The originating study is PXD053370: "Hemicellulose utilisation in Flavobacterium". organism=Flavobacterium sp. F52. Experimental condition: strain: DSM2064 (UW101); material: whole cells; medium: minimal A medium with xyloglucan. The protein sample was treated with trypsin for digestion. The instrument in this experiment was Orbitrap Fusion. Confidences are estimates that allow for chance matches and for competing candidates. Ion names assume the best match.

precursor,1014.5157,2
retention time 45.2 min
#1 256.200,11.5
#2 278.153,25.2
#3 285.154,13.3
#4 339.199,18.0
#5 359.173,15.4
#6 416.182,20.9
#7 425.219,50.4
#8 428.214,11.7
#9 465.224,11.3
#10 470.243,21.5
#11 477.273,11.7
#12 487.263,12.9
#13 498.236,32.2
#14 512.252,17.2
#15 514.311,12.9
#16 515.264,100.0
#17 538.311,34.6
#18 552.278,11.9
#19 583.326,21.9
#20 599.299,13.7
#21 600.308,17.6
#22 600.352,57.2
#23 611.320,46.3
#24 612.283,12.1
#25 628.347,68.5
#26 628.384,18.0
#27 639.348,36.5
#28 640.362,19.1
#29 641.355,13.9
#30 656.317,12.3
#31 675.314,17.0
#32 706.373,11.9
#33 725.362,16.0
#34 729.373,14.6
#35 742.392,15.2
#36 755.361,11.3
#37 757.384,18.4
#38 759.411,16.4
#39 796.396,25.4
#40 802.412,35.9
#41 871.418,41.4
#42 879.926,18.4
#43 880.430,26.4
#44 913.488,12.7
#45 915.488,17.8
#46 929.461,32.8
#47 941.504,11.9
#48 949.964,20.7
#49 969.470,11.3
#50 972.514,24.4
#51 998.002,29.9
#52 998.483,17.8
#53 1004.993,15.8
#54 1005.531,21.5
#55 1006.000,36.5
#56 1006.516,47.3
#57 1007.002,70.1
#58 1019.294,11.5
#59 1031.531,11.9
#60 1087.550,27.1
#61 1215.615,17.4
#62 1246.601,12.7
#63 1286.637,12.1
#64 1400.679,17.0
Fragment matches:
m/z 278.153: y2
m/z 359.173: internal NMI
m/z 425.219: y3
m/z 498.236: b5-NH3
m/z 515.264: b5
m/z 538.311: y4
m/z 599.299: y10-H2O++
m/z 600.352: a6
m/z 611.320: b6-NH3
m/z 628.347: b6
m/z 639.348: y5
m/z 725.362: b7-NH3
m/z 742.392: b7
m/z 757.384: y13++
m/z 796.396: b8-NH3
m/z 802.412: y6
m/z 871.418: y15-NH3++
m/z 879.926: y15++
m/z 880.430: y15++ M+1
m/z 913.488: a9
m/z 915.488: y7
m/z 929.461: y16++
m/z 941.504: b9
m/z 972.514: y8
m/z 1006.000: precursor-NH3++
m/z 1087.550: y9
m/z 1215.615: y10
m/z 1286.637: y11
m/z 1400.679: y12
Shortlist:
1. GLVNMINAQDGLYTLFMK | firm
Calculated monoisotopic mass: 2027.0220 Da | Backbone bonds with an ion: 14 of 17 | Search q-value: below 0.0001 | From protein: Altronate oxidoreductase (uxaB, A0AAC9D216) | Location: 58-75 | Order taken from the database: G1-L2, N4-M5, M17-K18